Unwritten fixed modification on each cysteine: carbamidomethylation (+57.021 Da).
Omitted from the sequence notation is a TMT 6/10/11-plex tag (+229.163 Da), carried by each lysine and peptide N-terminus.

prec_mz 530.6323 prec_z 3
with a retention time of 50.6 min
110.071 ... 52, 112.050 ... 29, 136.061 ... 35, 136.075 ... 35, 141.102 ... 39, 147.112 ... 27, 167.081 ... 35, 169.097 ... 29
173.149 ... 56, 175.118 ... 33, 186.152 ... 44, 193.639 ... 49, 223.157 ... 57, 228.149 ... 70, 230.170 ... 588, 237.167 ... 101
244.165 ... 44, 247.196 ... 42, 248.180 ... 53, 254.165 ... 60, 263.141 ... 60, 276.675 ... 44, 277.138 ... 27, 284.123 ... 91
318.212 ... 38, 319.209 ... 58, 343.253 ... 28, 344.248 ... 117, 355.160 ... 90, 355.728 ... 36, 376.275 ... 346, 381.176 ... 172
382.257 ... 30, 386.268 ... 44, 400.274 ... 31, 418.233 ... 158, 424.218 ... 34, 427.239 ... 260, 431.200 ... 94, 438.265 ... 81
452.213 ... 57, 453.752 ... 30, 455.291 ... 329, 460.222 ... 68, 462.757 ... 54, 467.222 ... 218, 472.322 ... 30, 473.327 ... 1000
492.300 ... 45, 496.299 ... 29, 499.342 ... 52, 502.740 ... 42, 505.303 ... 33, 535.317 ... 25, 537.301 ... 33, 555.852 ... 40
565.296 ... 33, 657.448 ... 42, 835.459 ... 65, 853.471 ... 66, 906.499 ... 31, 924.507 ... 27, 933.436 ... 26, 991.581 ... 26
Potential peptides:
* RS(+79.97)PPADAIPK, 99%
Calculated monoisotopic mass: 1588.8744 Da
Error: +0.4 ppm
Matched intensity: 65%
Bond coverage: 6 of 9
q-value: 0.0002
Observed mass: 1588.875 Da
Explained peaks:
110.071 ... 52 none, 112.050 ... 29 none, 136.061 ... 35 none, 136.075 ... 35 none, 141.102 ... 39 PA-CO internal, 147.112 ... 27 none, 167.081 ... 35 none, 169.097 ... 29 PA internal
173.149 ... 56 none, 175.118 ... 33 none, 186.152 ... 44 none, 193.639 ... 49 b_1^2, 223.157 ... 57 none, 228.149 ... 70 b_2-H3PO4^2, 230.170 ... 588 whole tag, 237.167 ... 101 y_2^2
244.165 ... 44 none, 247.196 ... 42 none, 248.180 ... 53 none, 254.165 ... 60 none, 263.141 ... 60 none, 276.675 ... 44 b_3-H3PO4^2, 277.138 ... 27 b_2^2, 284.123 ... 91 PAD internal
318.212 ... 38 none, 319.209 ... 58 none, 343.253 ... 28 none, 344.248 ... 117 none, 355.160 ... 90 PADA internal, 355.728 ... 36 none, 376.275 ... 346 y_1, 381.176 ... 172 PPAD internal
382.257 ... 30 none, 386.268 ... 44 b_1, 400.274 ... 31 none, 418.233 ... 158 b_6-H3PO4^2, 424.218 ... 34 none, 427.239 ... 260 none, 431.200 ... 94 none, 438.265 ... 81 none
452.213 ... 57 PPADA internal, 453.752 ... 30 b_7-H3PO4^2, 455.291 ... 329 b_2-H3PO4, 460.222 ... 68 none, 462.757 ... 54 none, 467.222 ... 218 b_6^2, 472.322 ... 30 none, 473.327 ... 1000 y_2
492.300 ... 45 none, 496.299 ... 29 none, 499.342 ... 52 none, 502.740 ... 42 b_7^2, 505.303 ... 33 none, 535.317 ... 25 none, 537.301 ... 33 none, 555.852 ... 40 none
565.296 ... 33 PPADAI internal, 657.448 ... 42 y_4, 835.459 ... 65 b_6-H3PO4, 853.471 ... 66 none, 906.499 ... 31 b_7-H3PO4, 924.507 ... 27 none, 933.436 ... 26 b_6, 991.581 ... 26 none

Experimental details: The biological material was derived from Homo sapiens. The protease used was trypsin. Instrument of acquisition: Q Exactive.